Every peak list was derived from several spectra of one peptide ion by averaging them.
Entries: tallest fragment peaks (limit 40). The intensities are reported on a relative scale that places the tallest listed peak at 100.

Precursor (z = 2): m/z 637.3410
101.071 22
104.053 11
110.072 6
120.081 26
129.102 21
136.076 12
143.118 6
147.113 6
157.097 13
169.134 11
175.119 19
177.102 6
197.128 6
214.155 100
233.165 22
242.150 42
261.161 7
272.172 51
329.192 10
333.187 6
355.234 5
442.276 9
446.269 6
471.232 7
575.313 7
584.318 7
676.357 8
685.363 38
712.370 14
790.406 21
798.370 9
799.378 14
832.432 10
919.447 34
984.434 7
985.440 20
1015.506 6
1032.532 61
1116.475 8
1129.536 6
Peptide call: (cam)-ALLENTELSAR
Chance of being right: 99%
Modified residues: carbamidomethylation on the N-terminus
Calculated mass: 1272.6674 Da
Explained intensity: 48%
Cleavages seen: 8 of 10
Protein's organism: Escherichia coli
Order not shown by the fragments: A1-L2, S9-A10
Assignments: 175.119 y1 | 333.187 y3 | 446.269 y4 | 575.313 y5 | 676.357 y6 | 790.406 y7 | 919.447 y8 | 1032.532 y9 | 242.150 b2 | 355.234 b3 | 1015.506 y9-NH3 | 101.071 a1 | 214.155 a2

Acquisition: This sample is of Escherichia coli origin. The peptide ions were fragmented by HCD.